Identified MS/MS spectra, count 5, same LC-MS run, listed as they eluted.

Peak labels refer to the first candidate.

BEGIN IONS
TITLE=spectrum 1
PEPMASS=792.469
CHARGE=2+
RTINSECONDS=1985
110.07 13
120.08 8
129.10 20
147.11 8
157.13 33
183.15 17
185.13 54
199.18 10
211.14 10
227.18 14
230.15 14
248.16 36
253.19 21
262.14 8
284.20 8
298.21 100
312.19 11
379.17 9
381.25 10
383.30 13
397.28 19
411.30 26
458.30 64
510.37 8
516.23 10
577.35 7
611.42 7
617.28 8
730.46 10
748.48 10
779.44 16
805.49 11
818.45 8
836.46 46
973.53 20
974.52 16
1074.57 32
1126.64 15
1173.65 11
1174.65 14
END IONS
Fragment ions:
* 110.07 = immonium H
* 129.10 = y1-18
* 147.11 = y1
* 157.13 = a2
* 183.15 = int(PI-28)
* 185.13 = b2
* 199.18 = int(IL-28)
* 211.14 = int(PI)
* 227.18 = int(IL)
* 230.15 = y2-18
* 248.16 = y2
* 298.21 = b3
* 312.19 = int(PIT)
* 379.17 = int(HGPS)
* 383.30 = a4
* 411.30 = b4
* 458.30 = y4
* 510.37 = b5
* 577.35 = y5-18
* 611.42 = b6
* 730.46 = b7-18
* 748.48 = b7
* 779.44 = y7
* 818.45 = y8-18
* 836.46 = y8
* 973.53 = y9
* 1074.57 = y10
* 1126.64 = b11
* 1173.65 = y11
* 1174.65 = y11 M+1
Proposed sequence: AILLVTHGPSHPITK - 99%
Modifications: none

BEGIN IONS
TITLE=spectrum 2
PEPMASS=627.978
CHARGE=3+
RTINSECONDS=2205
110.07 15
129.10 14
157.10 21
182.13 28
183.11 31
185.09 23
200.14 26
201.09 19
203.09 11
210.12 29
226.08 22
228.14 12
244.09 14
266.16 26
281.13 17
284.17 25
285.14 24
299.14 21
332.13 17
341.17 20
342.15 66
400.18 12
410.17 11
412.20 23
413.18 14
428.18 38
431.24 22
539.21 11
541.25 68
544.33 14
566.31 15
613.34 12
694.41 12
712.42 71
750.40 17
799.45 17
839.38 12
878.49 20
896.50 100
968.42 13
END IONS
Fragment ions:
* 110.07 = immonium H
* 129.10 = y1-18
* 157.10 = int(PS-28)
* 185.09 = int(PS)
* 200.14 = a2
* 201.09 = int(AE)
* 203.09 = int(MA)
* 210.12 = b2-18
* 226.08 = int(NE-18)
* 228.14 = b2
* 244.09 = int(NE)
* 266.16 = y2-18
* 281.13 = int(PSN-18)
* 284.17 = y2
* 285.14 = int(FH)
* 299.14 = int(PSN)
* 332.13 = int(MAE)
* 341.17 = b3-18
* 342.15 = b3-17
* 412.20 = b4-18
* 413.18 = b4-17
* 428.18 = int(EPSN)
* 431.24 = y3
* 541.25 = b5-18
* 544.33 = y4
* 566.31 = int(PALFH)
* 613.34 = int(PSPALF)
* 712.42 = y6
* 799.45 = y7
* 839.38 = b8-18
* 878.49 = y8-18
* 896.50 = y8
* 968.42 = b9-18
Proposed sequence: QVMAEPSNEPSPALFHK - 90%
Modifications: none

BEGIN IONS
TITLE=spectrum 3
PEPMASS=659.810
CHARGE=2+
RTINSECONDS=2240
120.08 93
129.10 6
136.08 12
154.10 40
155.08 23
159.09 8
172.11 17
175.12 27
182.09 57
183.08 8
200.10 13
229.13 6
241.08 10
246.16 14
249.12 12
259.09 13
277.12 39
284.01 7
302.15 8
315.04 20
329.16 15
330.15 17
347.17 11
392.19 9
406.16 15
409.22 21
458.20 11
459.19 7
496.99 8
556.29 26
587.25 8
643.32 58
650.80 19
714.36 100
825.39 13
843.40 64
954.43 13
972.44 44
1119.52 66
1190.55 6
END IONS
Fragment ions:
* 120.08 = immonium F
* 136.08 = immonium Y
* 172.11 = a2
* 175.12 = y1
* 182.09 = b2-18
* 183.08 = b2-17
* 200.10 = b2
* 229.13 = y2-17
* 241.08 = int(EE-18)
* 246.16 = y2
* 249.12 = int(FE-28)
* 259.09 = int(EE)
* 277.12 = int(FE)
* 329.16 = b3-18
* 330.15 = b3-17
* 347.17 = b3
* 392.19 = y3-17
* 406.16 = int(FEE)
* 409.22 = y3
* 458.20 = b4-18
* 459.19 = b4-17
* 556.29 = y4
* 587.25 = b5-18
* 643.32 = y5
* 650.80 = precursor-18^2
* 714.36 = y6
* 825.39 = y7-18
* 843.40 = y7
* 954.43 = y8-18
* 972.44 = y8
* 1119.52 = y9
* 1190.55 = y10
Proposed sequence: QAFEEASFYAR - 99%
Modifications: none

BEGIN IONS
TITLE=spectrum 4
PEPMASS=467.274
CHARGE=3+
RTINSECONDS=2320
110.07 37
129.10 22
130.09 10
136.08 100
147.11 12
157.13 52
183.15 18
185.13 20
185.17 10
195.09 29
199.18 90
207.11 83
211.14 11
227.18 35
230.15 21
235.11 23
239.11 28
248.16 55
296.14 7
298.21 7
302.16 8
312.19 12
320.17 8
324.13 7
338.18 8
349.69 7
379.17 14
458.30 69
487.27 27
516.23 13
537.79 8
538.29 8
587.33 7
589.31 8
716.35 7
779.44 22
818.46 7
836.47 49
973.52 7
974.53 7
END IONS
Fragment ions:
* 110.07 = immonium H
* 129.10 = y1-18
* 130.09 = y1-17
* 147.11 = y1
* 183.15 = int(PI-28)
* 195.09 = int(HG)
* 199.18 = a2
* 211.14 = int(PI)
* 227.18 = b2
* 230.15 = y2-18
* 239.11 = int(TH)
* 248.16 = y2
* 296.14 = int(THG)
* 312.19 = int(PIT)
* 320.17 = int(VTH-18)
* 338.18 = int(VTH)
* 379.17 = int(HGPS)
* 458.30 = y4
* 487.27 = y9^2
* 537.79 = y10^2
* 538.29 = y10^2 M+1
* 587.33 = y11^2
* 779.44 = y7
* 818.46 = y8-18
* 836.47 = y8
* 973.52 = y9
* 974.53 = y9 M+1
Proposed sequence: LLVTHGPSHPITK - 99%
Modifications: none

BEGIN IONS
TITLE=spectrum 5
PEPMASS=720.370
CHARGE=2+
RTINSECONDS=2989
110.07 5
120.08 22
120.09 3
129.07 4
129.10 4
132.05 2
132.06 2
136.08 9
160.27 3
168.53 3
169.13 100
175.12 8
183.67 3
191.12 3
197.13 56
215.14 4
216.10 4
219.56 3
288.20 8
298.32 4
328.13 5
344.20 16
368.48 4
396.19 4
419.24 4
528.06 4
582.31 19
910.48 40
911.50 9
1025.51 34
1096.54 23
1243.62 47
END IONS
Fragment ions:
* 120.08 = immonium F
* 136.08 = immonium Y
* 169.13 = a2
* 175.12 = y1
* 197.13 = b2
* 216.10 = int(TN)
* 288.20 = y2
* 344.20 = b3
* 419.24 = y3
* 582.31 = y4
* 910.48 = y7
* 1025.51 = y8
* 1096.54 = y9
* 1243.62 = y10
Proposed sequence: PVFADTNIYMLR - 99%
Modifications: none

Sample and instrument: The sample material stems from Homo sapiens. The fragments were produced by HCD.